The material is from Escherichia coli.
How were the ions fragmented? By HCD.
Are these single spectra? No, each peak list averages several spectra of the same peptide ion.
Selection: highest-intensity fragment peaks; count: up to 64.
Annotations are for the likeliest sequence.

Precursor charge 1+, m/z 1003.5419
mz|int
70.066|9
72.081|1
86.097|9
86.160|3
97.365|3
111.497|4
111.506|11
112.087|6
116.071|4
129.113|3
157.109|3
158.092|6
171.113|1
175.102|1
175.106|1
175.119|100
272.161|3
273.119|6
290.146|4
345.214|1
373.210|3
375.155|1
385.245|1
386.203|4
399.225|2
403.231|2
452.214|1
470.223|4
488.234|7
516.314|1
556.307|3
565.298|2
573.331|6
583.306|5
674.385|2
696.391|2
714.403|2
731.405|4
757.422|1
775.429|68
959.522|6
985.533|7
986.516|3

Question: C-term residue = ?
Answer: Arginine, i.e. R.

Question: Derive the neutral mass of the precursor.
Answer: First m/z − 1.00728, then × 1: 1002.535 Da.

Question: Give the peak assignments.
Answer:
175.119,y1 +R
290.146,y2 +D
403.231,y3 +I
516.314,y4 +L
573.331,y5 +G
674.385,y6 +T
775.429,y7 +T
488.234,b5
714.403,b7 +LI
157.109,y1-H2O
556.307,y5-NH3
757.422,y7-H2O
470.223,b5-H2O
583.306,b6-H2O
696.391,b7-H2O
985.533,parent-H2O
986.516,parent-NH3
171.113,internal GL
272.161,internal TGL
373.210,internal TTGL
375.155,internal DTTG
385.245,internal TGLI
399.225,internal GLID
86.097,immonium L/I
112.087,immonium R-NH3
129.113,immonium R

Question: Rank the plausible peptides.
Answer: LDTTGLIDR (prob. 0.99)